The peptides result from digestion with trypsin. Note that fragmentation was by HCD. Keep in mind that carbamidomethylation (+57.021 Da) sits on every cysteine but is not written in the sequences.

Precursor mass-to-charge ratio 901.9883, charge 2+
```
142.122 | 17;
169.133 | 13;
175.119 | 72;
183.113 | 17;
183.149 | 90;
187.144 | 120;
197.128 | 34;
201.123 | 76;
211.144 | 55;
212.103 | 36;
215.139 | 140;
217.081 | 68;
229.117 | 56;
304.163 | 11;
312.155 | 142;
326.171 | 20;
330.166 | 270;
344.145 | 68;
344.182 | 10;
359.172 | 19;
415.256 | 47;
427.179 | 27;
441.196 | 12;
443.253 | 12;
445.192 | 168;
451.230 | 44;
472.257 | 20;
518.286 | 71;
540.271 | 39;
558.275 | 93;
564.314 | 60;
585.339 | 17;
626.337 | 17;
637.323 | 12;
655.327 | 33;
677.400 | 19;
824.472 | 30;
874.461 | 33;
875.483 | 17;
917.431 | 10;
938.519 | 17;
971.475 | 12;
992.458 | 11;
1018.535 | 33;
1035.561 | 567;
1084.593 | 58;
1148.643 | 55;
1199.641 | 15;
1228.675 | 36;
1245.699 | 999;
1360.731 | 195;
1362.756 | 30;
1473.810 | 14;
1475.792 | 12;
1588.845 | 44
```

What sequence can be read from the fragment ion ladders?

The precursor appears at m/z 901.9883 with charge 2+; its neutral mass is 1801.962 Da.

Reading from the C-terminal end, the y series starts at water plus a proton (19.018):
y1 175.119: +156.101 = R
y2 304.163: +129.044 = E
y3 451.230: +147.067 = F
y4 564.314: +113.084 = L/I
y5 677.400: +113.086 = L/I
y6 824.472: +147.072 = F
y7 938.519: +114.047 = N
y8 1035.561: +97.042 = P
y9 1148.643: +113.082 = L/I
y10 1245.699: +97.056 = P
y11 1360.731: +115.032 = D
y12 1473.810: +113.079 = L/I
y13 1588.845: +115.035 = D
Gap between the last y ion and the whole peptide (MH+): 214.12 = a mass that would fit L/I + T

Series: b; read from: N-terminus; start: a proton (1.007):
b2 215.139: +214.132 = a mass that would fit L/I + T
b3 330.166: +115.027 = D
b4 443.253: +113.087 = L/I
b5 558.275: +115.022 = D
b6 655.327: +97.052 = P

These steps get as far as <214.132>DLDPLPNFLLFER, leaving the gaps open. Read L as L or I.

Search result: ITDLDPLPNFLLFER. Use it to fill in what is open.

The gap of 214.132 is IT, calculated 214.132.
Total: 1801.961 Da calculated, 1801.962 Da from the precursor.

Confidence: 99%
Peak annotations: y1 (175.119); y2 (304.163); y3 (451.230); y4 (564.314); y5 (677.400); y6 (824.472); y7 (938.519); y8 (1035.561); y8(2+) (518.286); y9 (1148.643); y10 (1245.699); y11 (1360.731); y12 (1473.810); y13 (1588.845); b2 (215.139); b3 (330.166); b4 (443.253); b5 (558.275); b6 (655.327); y8-NH3 (1018.535); y10-NH3 (1228.675); b2-H2O (197.128); b3-H2O (312.155); b5-H2O (540.271); b6-H2O (637.323); a2 (187.144); a4 (415.256); int PL-CO (183.149); int DL-CO (201.123); int PL (211.144); int PN (212.103); int TD (217.081); int DL (229.117); int LDP (326.171); int DLD (344.145); int PNF (359.172); int DLDP (441.196); int TDLD (445.192); int LPNF (472.257); int PNFLL (585.339)